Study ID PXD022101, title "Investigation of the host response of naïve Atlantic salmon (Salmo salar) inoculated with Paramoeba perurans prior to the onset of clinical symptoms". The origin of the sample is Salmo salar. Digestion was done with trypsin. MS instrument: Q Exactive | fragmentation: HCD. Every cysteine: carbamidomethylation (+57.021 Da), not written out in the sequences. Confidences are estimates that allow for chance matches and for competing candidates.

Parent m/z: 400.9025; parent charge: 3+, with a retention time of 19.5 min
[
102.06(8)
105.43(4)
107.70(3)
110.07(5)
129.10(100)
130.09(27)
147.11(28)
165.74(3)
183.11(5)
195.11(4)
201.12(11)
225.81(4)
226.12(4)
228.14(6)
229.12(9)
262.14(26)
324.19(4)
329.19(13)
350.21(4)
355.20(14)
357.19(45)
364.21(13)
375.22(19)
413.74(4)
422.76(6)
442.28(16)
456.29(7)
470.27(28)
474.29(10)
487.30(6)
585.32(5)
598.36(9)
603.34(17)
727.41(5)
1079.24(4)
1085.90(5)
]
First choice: RAELKEVLDK - 0.99
Elemental formula: C52H93N15O17; Calculated mass: 1199.6874 Da; Precursor error: -1.4 ppm; Share of listed intensity explained: 89%; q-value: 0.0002; Source protein: Apolipoprotein A-I (APOA1, B5XBH3); Protein positions: 121-130; Observed mass: 1199.686 Da; Order not shown by the fragments: R1-A2
Labelled peaks: y1 = 147.11; y2 = 262.14; y3 = 375.22; y4 = 474.29; y5 = 603.34; y7 2+ = 422.76; b2 = 228.14; b3 = 357.19; b4 = 470.27; b5 = 598.36; b6 = 727.41; b6 2+ = 364.21; b7 2+ = 413.74; y1-H2O = 129.10; y1-NH3 = 130.09; y4-H2O = 456.29; y5-H2O = 585.32; b6-H2O 2+ = 355.20; a3 = 329.19; a4 = 442.28; internal-EV-CO = 201.12; internal-EV = 229.12; imm(E) = 102.06